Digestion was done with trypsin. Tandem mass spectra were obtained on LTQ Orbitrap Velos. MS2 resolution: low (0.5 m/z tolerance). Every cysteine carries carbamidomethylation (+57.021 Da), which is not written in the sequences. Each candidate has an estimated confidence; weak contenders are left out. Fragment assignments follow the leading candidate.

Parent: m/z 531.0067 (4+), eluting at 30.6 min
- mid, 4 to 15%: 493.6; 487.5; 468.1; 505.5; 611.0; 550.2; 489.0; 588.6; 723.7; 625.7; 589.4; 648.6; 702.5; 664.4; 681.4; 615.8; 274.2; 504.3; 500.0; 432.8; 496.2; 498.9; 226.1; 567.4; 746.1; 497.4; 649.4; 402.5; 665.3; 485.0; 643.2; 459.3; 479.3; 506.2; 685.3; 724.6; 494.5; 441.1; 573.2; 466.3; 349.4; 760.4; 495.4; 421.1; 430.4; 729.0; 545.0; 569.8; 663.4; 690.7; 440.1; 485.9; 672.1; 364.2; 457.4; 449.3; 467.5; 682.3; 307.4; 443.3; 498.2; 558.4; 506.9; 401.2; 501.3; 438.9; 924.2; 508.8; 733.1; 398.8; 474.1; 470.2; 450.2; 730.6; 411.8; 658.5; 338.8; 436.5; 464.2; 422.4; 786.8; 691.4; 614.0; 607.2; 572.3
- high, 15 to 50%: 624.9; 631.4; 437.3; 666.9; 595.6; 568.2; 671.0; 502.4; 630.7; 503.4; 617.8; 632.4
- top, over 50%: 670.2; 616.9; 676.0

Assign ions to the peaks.
y4 (502.4) | y5 +E (631.4) | y6 +E (760.4) | y7^2+ +L (437.3) | y12^2+ (723.7) | y15^3+ +M[+15.9949]VR (616.9) | y16^3+ +C (670.2) | b2 +LC (274.2) | b3 +M[+15.9949] (421.1) | b10^2+ (624.9) | b11^2+ +L (681.4) | b10-H2O^2+ (615.8) | y5 13C (632.4)

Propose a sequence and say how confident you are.
LCM[+15.9949]VRPCEADLEENIKK, high